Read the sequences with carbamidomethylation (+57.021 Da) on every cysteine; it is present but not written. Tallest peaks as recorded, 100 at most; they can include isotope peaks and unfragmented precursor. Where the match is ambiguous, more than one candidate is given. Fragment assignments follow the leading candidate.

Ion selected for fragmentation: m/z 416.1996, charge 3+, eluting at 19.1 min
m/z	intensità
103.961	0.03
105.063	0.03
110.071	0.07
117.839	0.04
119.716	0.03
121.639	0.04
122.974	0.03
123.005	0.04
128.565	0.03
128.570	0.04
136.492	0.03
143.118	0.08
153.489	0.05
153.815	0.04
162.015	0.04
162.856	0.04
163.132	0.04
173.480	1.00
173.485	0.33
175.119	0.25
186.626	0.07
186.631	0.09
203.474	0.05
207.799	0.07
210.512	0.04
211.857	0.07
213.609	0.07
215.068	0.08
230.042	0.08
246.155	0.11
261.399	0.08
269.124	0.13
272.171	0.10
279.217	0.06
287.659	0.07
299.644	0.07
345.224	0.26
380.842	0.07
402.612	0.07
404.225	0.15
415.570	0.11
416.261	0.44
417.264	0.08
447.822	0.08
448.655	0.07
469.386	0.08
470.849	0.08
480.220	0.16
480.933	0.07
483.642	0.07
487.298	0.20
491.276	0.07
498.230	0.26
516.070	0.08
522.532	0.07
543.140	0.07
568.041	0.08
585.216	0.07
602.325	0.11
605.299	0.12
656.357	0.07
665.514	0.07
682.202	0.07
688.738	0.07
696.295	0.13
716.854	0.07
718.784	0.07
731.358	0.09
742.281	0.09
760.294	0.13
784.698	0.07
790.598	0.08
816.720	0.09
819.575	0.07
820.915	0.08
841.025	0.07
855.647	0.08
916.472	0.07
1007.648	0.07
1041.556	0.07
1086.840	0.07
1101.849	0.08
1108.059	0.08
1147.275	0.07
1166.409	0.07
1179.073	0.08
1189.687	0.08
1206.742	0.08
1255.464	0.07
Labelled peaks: y1 at 175.119, y2 at 246.155, b2-17 at 269.124, y3 at 345.224, b4-18 at 480.220, y5 at 487.298, b4 at 498.230, y6 at 602.325, b6-64 at 696.295, b6-18 at 742.281, b6 at 760.294
Proposed peptide: ERPDM[Oxidation]DAAVAR (prob. 0.99)
Calculated monoisotopic mass: 1245.5772 Da
Explained intensity: 21%
Cleavages seen: 6 of 10
Protein: enoyl-[acyl-carrier-protein] reductase (CHLRE_01g035350v5, A0A2K3E708)
Taxon: Chlamydomonas reinhardtii
Precursor neutral mass: 1245.577 Da

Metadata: The biological source of the sample is Chlamydomonas reinhardtii. Conditions of this sample: material: soluble secretome of mating gametes; extract: SDS-PAGE gel slice, tryptic digest. Enzyme: trypsin. How were the spectra acquired? On Orbitrap Fusion, using HCD.